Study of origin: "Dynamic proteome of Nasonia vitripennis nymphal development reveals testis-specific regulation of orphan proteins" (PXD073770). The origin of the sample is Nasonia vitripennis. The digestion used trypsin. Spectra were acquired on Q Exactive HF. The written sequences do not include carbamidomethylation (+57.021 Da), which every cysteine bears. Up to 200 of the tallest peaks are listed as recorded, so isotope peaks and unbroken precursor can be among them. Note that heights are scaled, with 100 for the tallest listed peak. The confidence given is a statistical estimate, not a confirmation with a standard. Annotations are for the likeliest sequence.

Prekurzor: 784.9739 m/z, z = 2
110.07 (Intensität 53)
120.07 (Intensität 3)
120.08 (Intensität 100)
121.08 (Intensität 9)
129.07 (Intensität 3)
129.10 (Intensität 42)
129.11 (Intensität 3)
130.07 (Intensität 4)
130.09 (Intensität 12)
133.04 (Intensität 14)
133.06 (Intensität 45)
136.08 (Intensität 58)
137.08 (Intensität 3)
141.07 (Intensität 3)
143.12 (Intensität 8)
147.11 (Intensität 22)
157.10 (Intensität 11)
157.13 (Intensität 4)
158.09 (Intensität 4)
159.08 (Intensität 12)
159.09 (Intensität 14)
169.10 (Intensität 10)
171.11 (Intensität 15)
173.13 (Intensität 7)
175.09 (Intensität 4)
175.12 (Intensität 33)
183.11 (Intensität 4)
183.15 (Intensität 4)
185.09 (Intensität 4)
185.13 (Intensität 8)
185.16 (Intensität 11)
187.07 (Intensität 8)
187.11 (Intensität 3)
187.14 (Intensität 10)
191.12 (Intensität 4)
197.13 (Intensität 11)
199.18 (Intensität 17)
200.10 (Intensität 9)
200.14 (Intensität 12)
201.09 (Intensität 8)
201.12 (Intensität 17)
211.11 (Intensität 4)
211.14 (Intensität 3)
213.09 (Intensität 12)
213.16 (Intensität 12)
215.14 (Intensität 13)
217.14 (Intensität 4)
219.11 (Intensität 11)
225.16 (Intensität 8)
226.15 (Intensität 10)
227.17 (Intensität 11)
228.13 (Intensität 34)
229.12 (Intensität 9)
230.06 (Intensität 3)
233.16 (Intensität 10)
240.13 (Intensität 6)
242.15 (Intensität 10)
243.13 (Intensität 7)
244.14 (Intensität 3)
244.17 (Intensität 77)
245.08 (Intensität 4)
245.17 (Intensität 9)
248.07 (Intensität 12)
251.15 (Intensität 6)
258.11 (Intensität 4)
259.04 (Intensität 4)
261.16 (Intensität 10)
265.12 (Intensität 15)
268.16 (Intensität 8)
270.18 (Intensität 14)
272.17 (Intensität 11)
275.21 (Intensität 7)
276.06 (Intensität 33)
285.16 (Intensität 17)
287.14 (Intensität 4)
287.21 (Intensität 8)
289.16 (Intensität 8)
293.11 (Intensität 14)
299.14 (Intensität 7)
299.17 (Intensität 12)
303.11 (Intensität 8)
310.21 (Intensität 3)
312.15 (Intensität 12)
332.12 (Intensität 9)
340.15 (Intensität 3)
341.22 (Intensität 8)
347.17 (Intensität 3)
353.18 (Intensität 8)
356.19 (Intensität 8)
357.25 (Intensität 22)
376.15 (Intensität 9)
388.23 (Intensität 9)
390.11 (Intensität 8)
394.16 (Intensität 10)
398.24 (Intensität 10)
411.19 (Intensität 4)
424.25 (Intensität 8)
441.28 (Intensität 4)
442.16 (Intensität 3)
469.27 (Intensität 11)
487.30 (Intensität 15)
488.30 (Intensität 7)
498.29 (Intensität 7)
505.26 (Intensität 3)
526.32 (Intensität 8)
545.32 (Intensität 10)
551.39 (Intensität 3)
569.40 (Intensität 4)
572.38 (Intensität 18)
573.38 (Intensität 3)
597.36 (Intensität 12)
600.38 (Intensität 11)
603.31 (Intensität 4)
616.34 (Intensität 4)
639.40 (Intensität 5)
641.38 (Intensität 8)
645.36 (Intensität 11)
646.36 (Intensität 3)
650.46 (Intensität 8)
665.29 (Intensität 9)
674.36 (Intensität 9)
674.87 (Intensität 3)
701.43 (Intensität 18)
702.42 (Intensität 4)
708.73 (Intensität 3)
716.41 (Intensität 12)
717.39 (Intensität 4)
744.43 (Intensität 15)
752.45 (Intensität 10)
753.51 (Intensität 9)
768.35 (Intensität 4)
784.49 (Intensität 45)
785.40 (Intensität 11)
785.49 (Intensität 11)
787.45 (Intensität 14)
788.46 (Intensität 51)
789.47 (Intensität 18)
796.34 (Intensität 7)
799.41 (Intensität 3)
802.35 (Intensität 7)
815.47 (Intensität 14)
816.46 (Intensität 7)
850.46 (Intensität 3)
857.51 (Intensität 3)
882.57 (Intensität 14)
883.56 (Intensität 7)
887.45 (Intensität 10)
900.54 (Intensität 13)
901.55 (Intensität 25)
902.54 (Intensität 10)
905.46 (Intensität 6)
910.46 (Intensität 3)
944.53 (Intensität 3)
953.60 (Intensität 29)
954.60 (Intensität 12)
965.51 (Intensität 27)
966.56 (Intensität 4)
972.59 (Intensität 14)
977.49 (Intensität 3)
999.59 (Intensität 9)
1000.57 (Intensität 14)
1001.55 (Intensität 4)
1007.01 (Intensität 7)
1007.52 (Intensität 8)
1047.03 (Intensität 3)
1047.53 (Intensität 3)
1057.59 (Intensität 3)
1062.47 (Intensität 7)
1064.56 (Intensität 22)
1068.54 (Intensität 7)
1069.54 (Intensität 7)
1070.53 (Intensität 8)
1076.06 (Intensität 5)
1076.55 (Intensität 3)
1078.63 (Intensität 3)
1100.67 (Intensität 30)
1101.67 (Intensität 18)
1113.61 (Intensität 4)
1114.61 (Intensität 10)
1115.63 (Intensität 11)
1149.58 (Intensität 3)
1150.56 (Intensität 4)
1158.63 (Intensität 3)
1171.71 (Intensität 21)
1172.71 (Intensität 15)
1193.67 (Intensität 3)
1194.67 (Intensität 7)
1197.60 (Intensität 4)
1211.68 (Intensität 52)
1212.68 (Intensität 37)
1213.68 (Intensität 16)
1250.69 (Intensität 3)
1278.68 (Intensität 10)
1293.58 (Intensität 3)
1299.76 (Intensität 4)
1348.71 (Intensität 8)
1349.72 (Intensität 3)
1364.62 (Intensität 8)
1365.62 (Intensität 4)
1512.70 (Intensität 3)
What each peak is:
y1	147.11
y2	244.17
y3	357.25
y5	569.40
y7	753.51
y8	882.57
y9	953.60
y10	1100.67
y11	1171.71
y12	1299.76
b2	171.11
b3	270.18
b4	398.24
b5	469.27
b6	616.34
b9	887.45
b11	1113.61
y1-H2O	129.10
y1-NH3	130.09
y2-H2O	226.15
y12-H2O²⁺	641.38
b8-NH3	799.41
b12-H2O	1194.67
a2	143.12
a5	441.28
int(VQA)	299.17
int(VIP)	310.21
int(QAF)	347.17
int(GVQA)	356.19
imm. F	120.08
imm. F M+1	121.08
y2 M+1	245.17
y9 M+1	954.60
y10 M+1	1101.67
y11 M+1	1172.71
Best match: LGVQAFAEALLVIPK
Match confidence: 99%
Calculated monoisotopic mass: 1567.9338 Da | Intensity explained: 26% | Cleavages seen: 13 of 14 | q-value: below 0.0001 | Species: Nasonia vitripennis | Order not fixed by the main ion series: L1-G2